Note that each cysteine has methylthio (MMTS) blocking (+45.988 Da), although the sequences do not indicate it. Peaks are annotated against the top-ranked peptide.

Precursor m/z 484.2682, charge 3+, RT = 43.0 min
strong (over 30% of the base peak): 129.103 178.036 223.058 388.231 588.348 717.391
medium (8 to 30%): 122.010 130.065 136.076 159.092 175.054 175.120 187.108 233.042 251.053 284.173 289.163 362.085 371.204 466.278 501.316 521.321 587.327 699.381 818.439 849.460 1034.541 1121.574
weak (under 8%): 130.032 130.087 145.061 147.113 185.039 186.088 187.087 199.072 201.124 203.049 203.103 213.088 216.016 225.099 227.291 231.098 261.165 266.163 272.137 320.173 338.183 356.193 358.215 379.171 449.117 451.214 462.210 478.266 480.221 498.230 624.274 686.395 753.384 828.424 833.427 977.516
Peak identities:
147.113  y1 +K
833.427  y7
521.321  b5
261.165  b5^2
129.103  y1-H2O
130.087  y1-NH3
478.266  prec-H2O^3
Call: PVRPAPTEDEVLK [outside chance, 35%]

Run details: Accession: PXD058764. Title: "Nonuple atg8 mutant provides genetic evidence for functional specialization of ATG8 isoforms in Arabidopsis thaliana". The material is from Arabidopsis thaliana. Conditions of this sample: strain: Col-0; material: seedlings, 7-day-old; extract: streptavidin pull-down of biotinylated proteins, on-bead trypsin digest. Digestion of the proteins employed trypsin. The instrument was Orbitrap Exploris 480, and the fragmentation method was HCD.